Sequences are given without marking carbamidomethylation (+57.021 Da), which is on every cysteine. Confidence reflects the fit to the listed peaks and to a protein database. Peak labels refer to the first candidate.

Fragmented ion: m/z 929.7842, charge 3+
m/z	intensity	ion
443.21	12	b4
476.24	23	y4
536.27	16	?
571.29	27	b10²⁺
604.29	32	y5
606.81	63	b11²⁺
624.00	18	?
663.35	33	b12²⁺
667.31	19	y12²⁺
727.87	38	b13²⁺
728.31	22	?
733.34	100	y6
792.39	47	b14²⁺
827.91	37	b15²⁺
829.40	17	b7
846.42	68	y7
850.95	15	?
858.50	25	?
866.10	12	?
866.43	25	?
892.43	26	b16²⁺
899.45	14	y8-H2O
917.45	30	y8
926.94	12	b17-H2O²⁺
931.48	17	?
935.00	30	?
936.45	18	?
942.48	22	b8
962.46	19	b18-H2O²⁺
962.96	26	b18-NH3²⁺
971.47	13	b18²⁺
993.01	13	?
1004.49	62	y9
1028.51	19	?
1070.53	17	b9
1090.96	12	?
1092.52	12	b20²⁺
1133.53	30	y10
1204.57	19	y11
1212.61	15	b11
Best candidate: AELEKEELQAALEEAESALEQEEAK
Reliability: 0.99
Modified residues: none
Theoretical neutral mass: 2786.3345 Da
Mass error: -1.4 ppm
Matched intensity: 77%
Backbone bonds with an ion: 16 of 24
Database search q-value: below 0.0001

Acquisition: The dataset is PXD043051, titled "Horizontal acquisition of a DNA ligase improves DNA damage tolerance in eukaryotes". The sample originates from Adineta vaga. The sample: material: whole animal soluble protein extract. The sample was digested using trypsin. MS instrument: timsTOF Pro.